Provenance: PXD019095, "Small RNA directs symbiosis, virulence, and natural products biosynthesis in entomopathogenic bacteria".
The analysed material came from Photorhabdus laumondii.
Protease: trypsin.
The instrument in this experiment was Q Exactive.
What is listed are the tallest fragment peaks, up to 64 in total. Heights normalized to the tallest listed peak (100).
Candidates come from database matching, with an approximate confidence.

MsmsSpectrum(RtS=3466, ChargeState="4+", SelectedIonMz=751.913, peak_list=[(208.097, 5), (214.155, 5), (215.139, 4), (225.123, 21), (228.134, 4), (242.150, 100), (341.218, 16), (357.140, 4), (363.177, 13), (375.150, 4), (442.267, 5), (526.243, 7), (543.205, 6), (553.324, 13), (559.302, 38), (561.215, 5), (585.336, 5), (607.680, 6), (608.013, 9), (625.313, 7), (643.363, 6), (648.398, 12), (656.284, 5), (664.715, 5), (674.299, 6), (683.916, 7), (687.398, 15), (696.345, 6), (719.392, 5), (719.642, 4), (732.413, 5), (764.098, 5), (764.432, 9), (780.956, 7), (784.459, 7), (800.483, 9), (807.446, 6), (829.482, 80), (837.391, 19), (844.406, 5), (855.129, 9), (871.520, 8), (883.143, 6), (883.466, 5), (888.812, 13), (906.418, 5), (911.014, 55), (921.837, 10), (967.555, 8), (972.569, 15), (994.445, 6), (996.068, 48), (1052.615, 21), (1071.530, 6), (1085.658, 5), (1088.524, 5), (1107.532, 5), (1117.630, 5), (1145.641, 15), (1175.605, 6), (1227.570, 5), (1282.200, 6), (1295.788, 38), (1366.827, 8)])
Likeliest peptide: IQVTGSEGELGIYPGHAPLLTAIKPGMVR
ID confidence: confident
PTMs: none
Intensity explained: 80%
Source protein: ATP synthase epsilon chain (atpC, Q7NA95)
Residues: 25-53
Taxon: Photorhabdus laumondii
Neutral mass: 3003.623 Da
Annotation: 214.155 a(2); 215.139 int. LT; 225.123 b(2)-NH3; 228.134 int. QV; 242.150 b(2); 341.218 b(3); 363.177 int. PGHA; 375.150 int. TGSE; 442.267 b(4); 553.324 y(16)+++; 559.302 y(5); 607.680 y(17)+++; 608.013 y(17)+++ M+1; 648.398 y(12)++; 683.916 y(13)++; 687.398 y(6); 764.098 y(22)+++; 764.432 y(22)+++ M+1; 780.956 y(15)++; 800.483 y(7); 829.482 y(16)++; 855.129 y(25)+++; 871.520 y(8); 888.812 y(26)+++; 911.014 y(17)++; 921.837 y(27)+++; 967.555 y(18)++; 972.569 y(9); 996.068 y(19)++; 1052.615 y(20)++; 1071.530 b(11); 1085.658 y(10); 1145.641 y(22)++; 1282.200 y(25)++; 1295.788 y(12); 1366.827 y(13)